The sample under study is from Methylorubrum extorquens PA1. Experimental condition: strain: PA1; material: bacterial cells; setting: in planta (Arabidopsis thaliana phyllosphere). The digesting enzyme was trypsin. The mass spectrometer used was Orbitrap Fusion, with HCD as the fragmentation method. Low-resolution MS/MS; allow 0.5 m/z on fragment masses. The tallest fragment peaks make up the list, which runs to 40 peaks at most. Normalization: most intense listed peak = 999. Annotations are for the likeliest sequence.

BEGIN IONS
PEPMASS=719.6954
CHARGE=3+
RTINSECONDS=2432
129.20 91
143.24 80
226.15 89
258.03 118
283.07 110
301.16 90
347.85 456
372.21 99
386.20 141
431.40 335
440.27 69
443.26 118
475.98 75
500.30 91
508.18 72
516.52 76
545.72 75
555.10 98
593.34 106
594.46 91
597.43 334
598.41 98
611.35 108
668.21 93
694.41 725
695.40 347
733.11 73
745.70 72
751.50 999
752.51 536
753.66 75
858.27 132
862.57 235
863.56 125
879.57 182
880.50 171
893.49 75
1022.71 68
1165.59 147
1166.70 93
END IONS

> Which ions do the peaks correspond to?
301.16,y3 +GPK
372.21,y4 +A
500.30,y6 +GA
597.43,y7 +P
694.41,y8 +P
347.85,y8++
751.50,y9 +G
879.57,y10 +Q
440.27,y10++
745.70,y17++
258.03,b3 +AGE
386.20,b4 +Q
611.35,b7 +GPA
668.21,b8 +G
893.49,b10 +PQ
475.98,b11++ +G
555.10,b13++ +SA
1165.59,b14 +G
226.15,y2-H2O
862.57,y10-NH3
516.52,y12-H2O++
593.34,b7-H2O
545.72,b13-H2O++
129.20,b2 or y1-H2O
443.26,b5 or y5
858.27,y20++ or b20++
598.41,y7 isotope
695.40,y8 isotope
752.51,y9 isotope
863.56,y10-NH3 isotope
1166.70,b14 isotope

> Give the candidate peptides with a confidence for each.
AGEQGPAGPQGSAGLQGPPGAAGPK [99%]

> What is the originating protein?
Collagen-like protein (TK0001_5335, A0A2N9AX65), residues 141 to 165; the same sequence is also encoded elsewhere (other genes: 1).

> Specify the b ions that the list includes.
b3, b4, b7, b8, b10, b11, b13 and b14.

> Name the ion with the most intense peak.
The peak at m/z 751.50 comes from y9, that is, the last 9 residues (GPPGAAGPK), charge 1+.

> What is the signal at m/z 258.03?
Assignment for m/z 258.03: b3, i.e. the first 3 residues (AGE), charge 1+.